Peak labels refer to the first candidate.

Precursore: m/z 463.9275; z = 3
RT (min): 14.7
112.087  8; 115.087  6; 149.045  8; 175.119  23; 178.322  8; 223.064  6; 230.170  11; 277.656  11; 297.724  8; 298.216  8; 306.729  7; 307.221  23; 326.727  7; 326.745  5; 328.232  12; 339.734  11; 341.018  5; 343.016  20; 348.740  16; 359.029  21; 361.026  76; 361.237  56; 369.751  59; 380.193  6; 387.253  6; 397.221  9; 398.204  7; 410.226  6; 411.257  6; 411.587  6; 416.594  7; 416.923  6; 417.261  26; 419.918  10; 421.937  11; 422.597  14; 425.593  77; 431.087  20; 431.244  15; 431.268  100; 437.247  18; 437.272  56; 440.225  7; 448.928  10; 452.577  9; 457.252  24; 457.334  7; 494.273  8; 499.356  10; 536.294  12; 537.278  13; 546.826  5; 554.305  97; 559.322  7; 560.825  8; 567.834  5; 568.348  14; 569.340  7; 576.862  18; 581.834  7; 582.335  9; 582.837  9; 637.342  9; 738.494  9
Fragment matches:
ion	m/z
immonium R-NH3	112.09
y1	175.12
intact tag	230.17
y5(2+)	277.66
b3(2+)	328.23
b4-H3PO4(2+)	369.75
int(PPGQ)	380.19
y7-H3PO4(2+)	397.22
b4-NH3(2+)	410.23
parent-H3PO4(3+)	431.27
y4-NH3	440.23
y4	457.25
b2	499.36
y5-NH3	537.28
y5	554.31
y6-H3PO4	637.34
b4-H3PO4	738.49
Suggested sequence: [TMT6plex]-LRRT[Phospho]PPGQR
Confidence in the match: very high
Monoisotopic mass: 1388.7605 Da
Explained intensity: 37%
Cleavages seen: 5 of 8
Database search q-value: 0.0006
From protein: Striated muscle-specific serine/threonine-protein kinase (Speg, Q62407)
Residues: 2420-2428
Residues whose order the peaks leave open: L1-R2, P6-Q8

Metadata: Source species: Mus musculus. Sample details: strain: C57BL/6J; material: quadriceps muscle; extract: TiO2 phosphopeptide enrichment (acetyl-lysine flow-through); sex: male; mixed groups: young, aged, aged + Corylin, pooled reference. Digestion of the proteins employed trypsin. The experiment used Orbitrap Fusion Lumos as its mass spectrometer.